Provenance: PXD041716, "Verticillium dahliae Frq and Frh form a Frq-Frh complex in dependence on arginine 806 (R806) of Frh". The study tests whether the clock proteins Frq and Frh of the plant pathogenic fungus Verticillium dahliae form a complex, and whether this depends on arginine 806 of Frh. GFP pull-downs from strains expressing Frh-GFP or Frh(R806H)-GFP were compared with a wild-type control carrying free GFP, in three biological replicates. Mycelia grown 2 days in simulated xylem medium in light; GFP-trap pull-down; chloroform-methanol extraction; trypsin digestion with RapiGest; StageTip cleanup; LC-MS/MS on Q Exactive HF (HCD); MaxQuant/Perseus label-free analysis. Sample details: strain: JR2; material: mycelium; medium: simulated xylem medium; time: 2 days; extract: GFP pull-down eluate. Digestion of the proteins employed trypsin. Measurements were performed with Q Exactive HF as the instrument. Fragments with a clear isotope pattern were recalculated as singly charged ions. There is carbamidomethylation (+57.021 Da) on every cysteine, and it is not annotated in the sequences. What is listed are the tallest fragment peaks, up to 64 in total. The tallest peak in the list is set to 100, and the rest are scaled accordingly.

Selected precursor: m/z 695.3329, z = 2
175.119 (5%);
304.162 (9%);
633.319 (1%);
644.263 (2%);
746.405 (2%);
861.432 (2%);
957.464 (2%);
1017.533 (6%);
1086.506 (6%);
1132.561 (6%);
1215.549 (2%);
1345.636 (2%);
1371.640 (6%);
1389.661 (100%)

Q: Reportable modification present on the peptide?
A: Nope.

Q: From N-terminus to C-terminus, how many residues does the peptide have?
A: A total of 12 residues.

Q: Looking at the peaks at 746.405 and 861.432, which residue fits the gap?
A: For a gap of 115.027, the match is aspartate (D), with residue mass 115.027.

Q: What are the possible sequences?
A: AGEDRDLTVEER - 0.99

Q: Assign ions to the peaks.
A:
- y1, 175.119
- y2, 304.162
- y5, 633.319
- b6, 644.263
- y6, 746.405
- y7, 861.432
- b9, 957.464
- y8, 1017.533
- b10, 1086.506
- y9, 1132.561
- b11, 1215.549
- precursor, 1389.661

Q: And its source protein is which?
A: 14-3-3 domain-containing protein (BJF96_g4740, A0A444S428), residues 30 to 41.

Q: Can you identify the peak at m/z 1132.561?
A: mz=1132.561; ion=y9; description=the last 9 residues (DRDLTVEER), charge 1+

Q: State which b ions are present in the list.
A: b6, b9, b10 and b11.